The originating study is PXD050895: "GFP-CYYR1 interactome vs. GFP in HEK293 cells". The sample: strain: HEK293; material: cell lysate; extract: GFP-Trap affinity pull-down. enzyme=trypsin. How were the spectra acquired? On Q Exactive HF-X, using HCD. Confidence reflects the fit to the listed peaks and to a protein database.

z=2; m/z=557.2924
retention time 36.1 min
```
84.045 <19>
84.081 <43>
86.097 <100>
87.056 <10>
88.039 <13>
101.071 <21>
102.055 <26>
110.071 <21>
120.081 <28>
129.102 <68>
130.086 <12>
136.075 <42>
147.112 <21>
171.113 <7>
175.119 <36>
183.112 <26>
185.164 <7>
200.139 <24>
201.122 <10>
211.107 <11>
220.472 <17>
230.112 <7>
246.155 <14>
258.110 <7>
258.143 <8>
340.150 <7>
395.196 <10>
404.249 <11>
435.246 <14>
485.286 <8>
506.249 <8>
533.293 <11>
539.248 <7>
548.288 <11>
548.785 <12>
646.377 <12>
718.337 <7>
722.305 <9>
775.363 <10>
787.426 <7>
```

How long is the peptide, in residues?
It contains 9 residues.

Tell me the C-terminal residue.
It is lysine (K).

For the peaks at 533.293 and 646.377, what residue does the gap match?
They sit 113.084 apart, and that matches leucine or isoleucine (L/I) (residue mass 113.084).

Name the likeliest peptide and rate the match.
1. [-17.0265]-QVEQLEKEK - very high

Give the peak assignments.
86.097: immonium L/I
129.102: y1-H2O
84.081: immonium K-NH3
183.112: a2
102.055: immonium E
101.071: immonium Q
147.112: y1
84.045: a1
646.377: y5
130.086: y1-NH3
548.785: prec-NH3 2+
211.107: b2
548.288: prec-H2O 2+
404.249: y3
533.293: y4
258.143: y2-H2O
340.150: b3